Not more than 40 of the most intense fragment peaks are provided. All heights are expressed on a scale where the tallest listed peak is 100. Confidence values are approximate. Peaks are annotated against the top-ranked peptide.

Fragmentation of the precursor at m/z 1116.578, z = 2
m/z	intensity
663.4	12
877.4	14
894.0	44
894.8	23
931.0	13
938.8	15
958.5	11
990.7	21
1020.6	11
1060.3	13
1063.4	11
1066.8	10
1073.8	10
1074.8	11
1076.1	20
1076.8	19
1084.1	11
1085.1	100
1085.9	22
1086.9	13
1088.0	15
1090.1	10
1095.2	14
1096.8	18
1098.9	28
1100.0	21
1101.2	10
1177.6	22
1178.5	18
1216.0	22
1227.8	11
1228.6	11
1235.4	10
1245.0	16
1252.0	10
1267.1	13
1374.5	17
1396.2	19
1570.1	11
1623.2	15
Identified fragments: y7 (663.4), y9 +TI (877.4), y10 +I (990.7), y15 (1623.2), b14 (1570.1), a9 (938.8)
Sequences that fit:
#1 NPVVSLDKLEM(+15.99)ITIGEGGSEK | 0.90
Explained intensity: 12% | Bonds covered: 4 of 20 | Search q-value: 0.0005 | Measured neutral mass: 2231.141 Da

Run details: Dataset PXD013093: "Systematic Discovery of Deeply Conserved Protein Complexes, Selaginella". The sample was obtained from Selaginella moellendorffii. Recorded for this sample: run type: fraction series; material: green tissue; extract: native protein extract, size exclusion chromatography; fraction: SEC fraction 23. Proteins were digested with trypsin. Acquisition was done on Orbitrap Fusion Lumos. Fragments were measured at unit resolution, so match them within 0.5 m/z.